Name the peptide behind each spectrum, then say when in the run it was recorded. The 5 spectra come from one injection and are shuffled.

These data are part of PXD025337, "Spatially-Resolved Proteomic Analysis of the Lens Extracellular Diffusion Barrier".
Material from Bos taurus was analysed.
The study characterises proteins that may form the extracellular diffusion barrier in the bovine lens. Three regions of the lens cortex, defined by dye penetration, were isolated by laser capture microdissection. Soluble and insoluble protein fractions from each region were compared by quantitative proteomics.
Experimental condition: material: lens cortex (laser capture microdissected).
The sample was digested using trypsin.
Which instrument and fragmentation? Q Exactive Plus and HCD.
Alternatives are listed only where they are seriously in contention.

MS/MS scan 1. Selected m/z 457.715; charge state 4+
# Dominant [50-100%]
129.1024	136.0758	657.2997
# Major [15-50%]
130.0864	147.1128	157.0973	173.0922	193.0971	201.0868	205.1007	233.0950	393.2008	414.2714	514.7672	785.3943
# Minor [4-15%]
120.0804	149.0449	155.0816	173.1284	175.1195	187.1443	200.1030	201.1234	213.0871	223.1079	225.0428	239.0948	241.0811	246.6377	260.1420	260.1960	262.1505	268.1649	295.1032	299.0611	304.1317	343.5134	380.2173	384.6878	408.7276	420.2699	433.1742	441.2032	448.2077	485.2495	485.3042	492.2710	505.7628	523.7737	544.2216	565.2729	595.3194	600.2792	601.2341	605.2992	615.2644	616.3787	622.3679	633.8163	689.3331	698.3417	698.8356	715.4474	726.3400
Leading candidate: TMAEEGYETGHHAPGLK
Assignment confidence: 99%
Peaks accounted for: 129.1024 [y1-H2O] | 136.0758 [imm Y] | 414.2714 [y4] | 514.7672 [y10-H2O^2+] | 205.1007 [a2] | 147.1128 [y1] | 130.0864 [y1-NH3] | 233.0950 [b2] | 523.7737 [y10^2+] | 622.3679 [y6] | 485.3042 [y5] | 304.1317 [b3] | 633.8163 [y12^2+] | 380.2173 [y7^2+] | 689.3331 [y13-H2O^2+] | 433.1742 [b4] | 698.3417 [y13^2+] | 260.1960 [y2] | 268.1649 [int(PGL)] | 408.7276 [y8^2+] | 601.2341 [b6-H2O] | 605.2992 [y11^2+]
Retention time: 25.1 min

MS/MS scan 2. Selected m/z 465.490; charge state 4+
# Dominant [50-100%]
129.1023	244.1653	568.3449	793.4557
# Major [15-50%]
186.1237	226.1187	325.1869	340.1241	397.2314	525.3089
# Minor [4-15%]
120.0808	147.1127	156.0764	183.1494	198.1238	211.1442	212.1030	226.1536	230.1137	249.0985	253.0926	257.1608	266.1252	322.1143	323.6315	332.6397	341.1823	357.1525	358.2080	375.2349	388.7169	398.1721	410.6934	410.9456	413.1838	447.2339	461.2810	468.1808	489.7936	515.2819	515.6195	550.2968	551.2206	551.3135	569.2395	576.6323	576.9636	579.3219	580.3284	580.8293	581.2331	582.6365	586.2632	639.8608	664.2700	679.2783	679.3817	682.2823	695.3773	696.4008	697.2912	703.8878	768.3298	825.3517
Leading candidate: [Acetyl]-ASDHQTQAGKPQPLNPK
Assignment confidence: 99%
Peaks accounted for: 129.1023 [y1-H2O] | 568.3449 [y5] | 793.4557 [y7] | 244.1653 [y2] | 186.1237 [int(GK)] | 226.1187 [int(PQ)] | 397.2314 [y7^2+] | 325.1869 [int(PLN)] | 340.1241 [int(SDH)] | 525.3089 [y10^2+] | 226.1536 [y2-H2O] | 358.2080 [y3] | 580.8293 [y11-NH3^2+] | 266.1252 [int(HQ)] | 550.2968 [int(PQPLN)] | 468.1808 [int(SDHQ)] | 582.6365 [y16^3+] | 322.1143 [int(SDH-H2O)] | 515.6195 [y14^3+ isotope] | 639.8608 [y12^2+] | 253.0926 [int(DH)] | 147.1127 [y1] | 515.2819 [y14^3+] | 198.1238 [int(PQ-CO)] | 551.3135 [y5-NH3] | 664.2700 [b6-H2O] | 257.1608 [int(AGK)] | 388.7169 [y7-NH3^2+] | 489.7936 [y9^2+] | 679.3817 [y6-NH3] | 341.1823 [y3-NH3] | 695.3773 [y13-NH3^2+] | 230.1137 [int(QT)] | 682.2823 [b6] | 211.1442 [int(PL)] | 703.8878 [y13^2+] | 212.1030 [int(NP)] | 461.2810 [y8^2+] | 581.2331 [b5] | 696.4008 [y6] | 332.6397 [b6-H2O^2+] | 183.1494 [int(PL-CO)]
Retention time: 19.9 min

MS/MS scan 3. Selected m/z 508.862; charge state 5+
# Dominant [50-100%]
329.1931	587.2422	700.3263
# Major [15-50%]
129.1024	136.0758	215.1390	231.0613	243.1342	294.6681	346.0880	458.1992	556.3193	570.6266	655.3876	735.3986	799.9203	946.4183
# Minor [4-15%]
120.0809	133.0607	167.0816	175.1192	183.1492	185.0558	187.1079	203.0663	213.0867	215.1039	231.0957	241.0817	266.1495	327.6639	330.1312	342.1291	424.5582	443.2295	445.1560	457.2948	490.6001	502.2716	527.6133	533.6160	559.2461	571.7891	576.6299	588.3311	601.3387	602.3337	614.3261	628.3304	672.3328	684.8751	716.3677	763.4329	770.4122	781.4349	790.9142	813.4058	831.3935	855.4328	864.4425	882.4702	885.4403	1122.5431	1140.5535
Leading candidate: DRADEILEETLLRGPEDMKPGR
Assignment confidence: 99%
Peaks accounted for: 587.2422 [b5] | 329.1931 [y3] | 700.3263 [b6] | 799.9203 [y14^2+] | 458.1992 [b4] | 735.3986 [y13^2+] | 215.1390 [int(TL)] | 243.1342 [int(EI)] | 294.6681 [y5^2+] | 628.3304 [y11^2+] | 684.8751 [y12^2+] | 864.4425 [y15^2+] | 576.6299 [y15^3+] | 559.2461 [a5] | 533.6160 [y14^3+] | 588.3311 [y5] | 614.3261 [y16^3+] | 231.0957 [int(ET)] | 672.3328 [a6] | 490.6001 [y13^3+] | 175.1192 [y1] | 855.4328 [y15-H2O^2+] | 571.7891 [y10^2+] | 813.4058 [b7] | 790.9142 [y14-H2O^2+] | 213.0867 [int(ET-H2O)] | 342.1291 [int(PED)]
Retention time: 49.6 min

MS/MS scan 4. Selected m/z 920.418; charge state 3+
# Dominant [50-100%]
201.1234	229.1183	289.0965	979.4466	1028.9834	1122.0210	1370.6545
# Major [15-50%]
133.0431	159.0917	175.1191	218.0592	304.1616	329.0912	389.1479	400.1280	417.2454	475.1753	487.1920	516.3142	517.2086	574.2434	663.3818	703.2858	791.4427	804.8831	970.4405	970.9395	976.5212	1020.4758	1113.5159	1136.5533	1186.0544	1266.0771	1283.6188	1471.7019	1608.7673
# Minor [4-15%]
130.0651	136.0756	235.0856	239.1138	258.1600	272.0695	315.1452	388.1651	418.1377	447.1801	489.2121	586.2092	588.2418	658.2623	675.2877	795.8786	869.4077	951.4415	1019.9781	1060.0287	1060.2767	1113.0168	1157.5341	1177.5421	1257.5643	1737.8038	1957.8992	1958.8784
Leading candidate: VEC[Carbamidomethyl]GAWVGYEHTSFC[Carbamidomethyl]GQQFVLER
Assignment confidence: 99%
Peaks accounted for: 201.1234 [a2] | 289.0965 [int(C[Carbamidomethyl]GA)] | 979.4466 [y16^2+] | 229.1183 [b2] | 1028.9834 [y17^2+] | 1122.0210 [y18^2+] | 1370.6545 [y11] | 133.0431 [imm C(cam)] | 175.1191 [y1] | 159.0917 [imm W] | 1471.7019 [y12] | 417.2454 [y3] | 1136.5533 [y9] | 1266.0771 [y21^2+] | 976.5212 [y8] | 1186.0544 [y20^2+] | 970.9395 [y16-NH3^2+] | 218.0592 [int(C[Carbamidomethyl]G)] | 804.8831 [y13^2+] | 663.3818 [y5] | 475.1753 [int(C[Carbamidomethyl]GAW)] | 1283.6188 [y10] | 1608.7673 [y13] | 389.1479 [b3] | 516.3142 [y4] | 970.4405 [y16-H2O^2+] | 1020.4758 [y17-NH3^2+] | 304.1616 [y2] | 791.4427 [y6] | 703.2858 [b6] | 1113.5159 [y18-NH3^2+] | 517.2086 [b5] | 487.1920 [int(GYEH)] | 1257.5643 [y21-NH3^2+] | 1957.8992 [y16] | 1157.5341 [y19^2+] | 418.1377 [int(EC[Carbamidomethyl]GA)] | 315.1452 [int(GAW)] | 675.2877 [a6] | 136.0756 [imm Y] | 795.8786 [y13-H2O^2+] | 1737.8038 [y14] | 1019.9781 [y17-H2O^2+] | 489.2121 [a5] | 1177.5421 [y20-NH3^2+] | 1113.0168 [y18-H2O^2+] | 239.1138 [int(HT)] | 869.4077 [y14^2+]
Retention time: 50.8 min

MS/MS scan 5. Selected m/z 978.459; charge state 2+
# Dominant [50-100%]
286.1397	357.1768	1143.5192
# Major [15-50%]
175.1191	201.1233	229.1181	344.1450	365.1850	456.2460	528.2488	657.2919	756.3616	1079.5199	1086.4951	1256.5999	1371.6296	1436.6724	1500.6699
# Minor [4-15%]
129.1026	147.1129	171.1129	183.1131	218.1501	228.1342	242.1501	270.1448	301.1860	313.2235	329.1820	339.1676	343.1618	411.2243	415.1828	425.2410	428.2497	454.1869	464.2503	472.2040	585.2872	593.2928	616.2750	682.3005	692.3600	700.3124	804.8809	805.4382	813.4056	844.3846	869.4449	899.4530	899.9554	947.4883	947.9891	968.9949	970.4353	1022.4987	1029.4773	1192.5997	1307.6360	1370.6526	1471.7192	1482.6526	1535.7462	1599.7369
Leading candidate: DLGAVEDLGGC[Carbamidomethyl]LVEYM[Oxidation]AK
Assignment confidence: 99%
Peaks accounted for: 286.1397 [b3] | 357.1768 [b4] | 1143.5192 [y10] | 657.2919 [y5] | 229.1181 [b2] | 528.2488 [y4] | 1079.5199 [y10-CH4SO] | 1500.6699 [y13] | 201.1233 [a2] | 456.2460 [b5] | 1371.6296 [y12] | 365.1850 [y3] | 1086.4951 [y9] | 1436.6724 [y13-CH4SO] | 1256.5999 [y11] | 344.1450 [int(VED)] | 756.3616 [y6] | 329.1820 [a4] | 1307.6360 [y12-CH4SO] | 585.2872 [b6] | 464.2503 [y4-CH4SO] | 593.2928 [y5-CH4SO] | 428.2497 [a5] | 700.3124 [b7] | 1022.4987 [y9-CH4SO] | 228.1342 [int(GAV)] | 1192.5997 [y11-CH4SO] | 1599.7369 [y14] | 218.1501 [y2] | 869.4449 [y7] | 343.1618 [int(DLGG)] | 171.1129 [int(LG)] | 1535.7462 [y14-CH4SO] | 242.1501 [int(LGA)] | 1029.4773 [y8] | 813.4056 [b8] | 129.1026 [y1-H2O] | 692.3600 [y6-CH4SO] | 1482.6526 [y13-H2O] | 301.1860 [y3-CH4SO] | 415.1828 [int(AVED)] | 339.1676 [b4-H2O] | 147.1129 [y1] | 682.3005 [b7-H2O]
Retention time: 49.8 min